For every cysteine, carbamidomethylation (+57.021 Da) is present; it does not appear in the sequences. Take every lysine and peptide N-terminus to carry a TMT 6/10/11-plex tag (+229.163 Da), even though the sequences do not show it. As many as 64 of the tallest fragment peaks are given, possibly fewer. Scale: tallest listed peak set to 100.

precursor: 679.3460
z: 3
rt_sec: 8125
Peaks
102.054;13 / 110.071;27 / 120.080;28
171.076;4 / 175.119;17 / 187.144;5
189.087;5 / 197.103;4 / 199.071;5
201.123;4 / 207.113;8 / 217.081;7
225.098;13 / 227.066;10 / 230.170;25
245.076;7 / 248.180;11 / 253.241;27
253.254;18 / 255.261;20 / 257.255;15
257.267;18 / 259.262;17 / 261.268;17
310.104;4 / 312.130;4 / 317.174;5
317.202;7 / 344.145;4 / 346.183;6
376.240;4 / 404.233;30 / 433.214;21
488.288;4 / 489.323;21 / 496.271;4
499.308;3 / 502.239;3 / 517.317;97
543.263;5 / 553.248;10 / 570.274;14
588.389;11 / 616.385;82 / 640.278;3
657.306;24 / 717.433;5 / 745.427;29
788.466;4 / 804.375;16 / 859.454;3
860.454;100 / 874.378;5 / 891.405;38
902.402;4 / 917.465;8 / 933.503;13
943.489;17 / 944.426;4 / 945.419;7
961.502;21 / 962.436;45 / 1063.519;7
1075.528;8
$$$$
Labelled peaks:
102.05  E immonium
110.07  H immonium
120.08  F immonium
175.12  y1
189.09  int DT-28
197.10  int SH-28
199.07  int DT-18
201.12  int SL
217.08  int DT
225.10  int SH
227.07  int ED-18
230.17  intact tag
245.08  int ED
312.13  int SHS
317.20  b1
344.15  int VED
346.18  y3
376.24  a2
404.23  b2
433.21  y4
489.32  a3
499.31  b3-18
517.32  b3
553.25  y5-17
570.27  y5
588.39  a4
616.39  b4
640.28  y6-17
657.31  y6
717.43  a5
745.43  b5
804.38  y7
860.45  b6
874.38  y8-17
891.41  y8
933.50  a7
943.49  b7-18
944.43  y9-18
945.42  y9-17
961.50  b7
962.44  y9
1075.53  y10
Matches:
1. SSLVEDTIASFSHSGNR (99%)
PTMs: only the fixed ones | Monoisotopic mass: 2035.0173 Da | Matched intensity: 79% | Bond coverage: 15 of 16 | Neutral mass: 2035.016 Da

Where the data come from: Sample origin: Mytilus galloprovincialis. The sample: material: oocytes; multiplexed conditions: seawater control, DMSO 1.5 M, ethylene glycol 1.5 M, each cryoprotectant with flash freezing or monitored slow freezing; fraction: 5. Digestion enzyme: trypsin. Source instrument: LTQ Orbitrap Elite.